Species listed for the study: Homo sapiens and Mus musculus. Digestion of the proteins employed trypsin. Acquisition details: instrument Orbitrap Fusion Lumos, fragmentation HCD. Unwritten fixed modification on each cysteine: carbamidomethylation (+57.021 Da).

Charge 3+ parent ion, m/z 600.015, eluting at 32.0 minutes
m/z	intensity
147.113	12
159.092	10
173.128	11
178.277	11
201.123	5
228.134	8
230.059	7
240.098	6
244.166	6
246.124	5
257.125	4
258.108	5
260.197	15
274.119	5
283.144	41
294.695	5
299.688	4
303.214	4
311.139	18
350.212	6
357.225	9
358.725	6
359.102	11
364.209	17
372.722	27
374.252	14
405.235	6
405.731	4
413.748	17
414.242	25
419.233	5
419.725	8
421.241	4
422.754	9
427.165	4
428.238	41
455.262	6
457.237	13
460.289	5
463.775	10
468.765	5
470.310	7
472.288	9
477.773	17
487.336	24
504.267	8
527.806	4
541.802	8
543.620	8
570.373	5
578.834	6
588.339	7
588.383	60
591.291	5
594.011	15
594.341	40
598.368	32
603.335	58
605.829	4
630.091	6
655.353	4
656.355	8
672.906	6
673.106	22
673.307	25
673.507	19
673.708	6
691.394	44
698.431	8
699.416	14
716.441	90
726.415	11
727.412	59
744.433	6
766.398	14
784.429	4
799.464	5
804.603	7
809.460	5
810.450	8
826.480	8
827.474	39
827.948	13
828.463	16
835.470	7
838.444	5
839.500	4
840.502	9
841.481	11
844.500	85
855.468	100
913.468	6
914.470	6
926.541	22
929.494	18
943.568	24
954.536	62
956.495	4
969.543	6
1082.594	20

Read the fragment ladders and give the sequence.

The precursor at m/z 600.015 with charge 3+ has a neutral mass of 1797.023 Da.

Take water plus a proton (19.018) as the start and read the y series from the C-terminus:
y1 147.113: +128.095 = K
y2 303.214: +156.101 = R
y3 374.252: +71.038 = A
y4 487.336: +113.084 = L/I
y5 588.383: +101.047 = T
y6 716.441: +128.058 = Q
y7 844.500: +128.059 = Q
y8 943.568: +99.068 = V
How far from the last y ion to MH+? 854.46 = a gap, not read here

b ions in order from the N-terminus, measured from a proton (1.007):
b2 201.123: +200.116 = possibly L/I + S, or T + V (order not shown)
b3 357.225: +156.102 = R
b4 470.310: +113.085 = L/I
b5 598.368: +128.058 = Q
b6 727.412: +129.044 = E
b7 855.468: +128.056 = Q
b8 954.536: +99.068 = V
b9 1082.594: +128.058 = Q

Reading, N- to C-terminus: (200.116 Da)RLQEQVQQTLARK (unresolved stretches are given as masses). Each L may be isoleucine.

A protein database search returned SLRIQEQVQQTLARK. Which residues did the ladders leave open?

200.116: SL, 200.116 by calculation
Total: 1797.022 Da calculated, 1797.023 Da from the precursor.

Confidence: 99%
Labelled peaks: 147.113 y(1) | 173.128 a(2) | 201.123 b(2) | 228.134 int. QV | 240.098 int. QE-H2O | 257.125 int. QQ | 258.108 int. QE | 294.695 y(5)^2+ | 299.688 b(5)^2+ | 303.214 y(2) | 350.212 y(6)-NH3^2+ | 357.225 b(3) | 358.725 y(6)^2+ | 364.209 b(6)^2+ | 374.252 y(3) | 413.748 y(7)-H2O^2+ | 414.242 y(7)-NH3^2+ | 419.233 b(7)-H2O^2+ | 419.725 b(7)-NH3^2+ | 422.754 y(7)^2+ | 428.238 b(7)^2+ | 463.775 y(8)-NH3^2+ | 468.765 b(8)-H2O^2+ | 470.310 b(4) | 472.288 y(8)^2+ | 477.773 b(8)^2+ | 487.336 y(4) | 527.806 y(9)-NH3^2+ | 541.802 b(9)^2+ | 570.373 y(5)-H2O | 588.383 y(5) | 594.011 parent-H2O^3+ | 594.341 parent-NH3^3+ | 598.368 b(5) | 605.829 b(10)^2+ | 656.355 b(11)^2+ | 698.431 y(6)-H2O | 699.416 y(6)-NH3 | 716.441 y(6) | 727.412 b(6) | 799.464 y(13)^2+ | 827.474 y(7)-NH3 | 838.444 b(7)-NH3 | 844.500 y(7) | 855.468 b(7) | 926.541 y(8)-NH3 | 943.568 y(8) | 954.536 b(8) | 1082.594 b(9)